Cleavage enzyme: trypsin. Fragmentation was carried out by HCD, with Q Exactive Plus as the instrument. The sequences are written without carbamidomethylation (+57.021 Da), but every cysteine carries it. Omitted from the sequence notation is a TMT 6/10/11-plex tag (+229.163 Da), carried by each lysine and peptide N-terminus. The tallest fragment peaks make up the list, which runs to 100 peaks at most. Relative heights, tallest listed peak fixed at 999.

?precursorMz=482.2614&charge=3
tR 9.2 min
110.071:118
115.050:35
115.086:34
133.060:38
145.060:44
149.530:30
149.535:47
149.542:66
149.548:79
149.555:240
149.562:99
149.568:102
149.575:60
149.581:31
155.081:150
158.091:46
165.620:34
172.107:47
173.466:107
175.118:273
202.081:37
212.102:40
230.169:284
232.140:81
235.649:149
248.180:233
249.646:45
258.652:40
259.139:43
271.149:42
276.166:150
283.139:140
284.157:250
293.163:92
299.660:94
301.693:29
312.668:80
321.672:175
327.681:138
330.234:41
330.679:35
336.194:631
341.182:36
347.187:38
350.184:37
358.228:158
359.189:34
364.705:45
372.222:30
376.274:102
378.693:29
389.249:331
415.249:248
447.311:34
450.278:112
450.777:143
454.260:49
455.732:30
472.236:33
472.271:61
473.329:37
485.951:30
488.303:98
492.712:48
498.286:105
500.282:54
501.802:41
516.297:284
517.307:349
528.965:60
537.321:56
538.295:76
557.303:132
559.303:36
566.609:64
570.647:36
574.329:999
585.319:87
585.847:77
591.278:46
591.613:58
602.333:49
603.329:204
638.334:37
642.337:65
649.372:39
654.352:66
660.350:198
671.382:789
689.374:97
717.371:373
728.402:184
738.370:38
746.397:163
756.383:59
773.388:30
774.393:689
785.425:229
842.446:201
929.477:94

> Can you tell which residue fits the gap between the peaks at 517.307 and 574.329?
gap=57.022; residue=glycine (G); residue mass=57.021

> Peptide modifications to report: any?
Modifications to report: none.

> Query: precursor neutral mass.
Mass (neutral) 1443.762 Da, computed as (m/z − 1.00728) × 3.

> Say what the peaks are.
y1 +R 175.118
y2 +T 276.166
y3 +L 389.249
y4 +Q 517.307
y5 +G 574.329
y6 +P 671.382
y6²⁺ 336.194
y7 +G 728.402
y7²⁺ 364.705
y8 +G 785.425
y9 +G 842.446
y10 +S 929.477
b1 +Q 358.228
b2 +G 415.249
b3 +T 516.297
b4 +S 603.329
b5 +G 660.350
b6 +G 717.371
b7 +G 774.393
y1-NH3 158.091
y2-NH3 259.139
y3-NH3 372.222
y4-NH3 500.282
y5-NH3 557.303
y6-NH3 654.352
y6-NH3²⁺ 327.681
b3-H2O 498.286
b4-H2O 585.319
b5-H2O 642.337
b7-H2O 756.383
a1 330.234
a3 488.303
a6 689.374
a7 746.397
internal GG 115.050
internal SG 145.060
internal GP 155.081
internal SGG 202.081
internal GGP 212.102
internal PGQ 283.139
cleaved tag 230.169

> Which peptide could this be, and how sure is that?
QGTSGGGPGQLTR, probability 99%

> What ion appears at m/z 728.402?
The m/z 728.402 peak is y7, meaning the last 7 residues (GPGQLTR), charge 1+.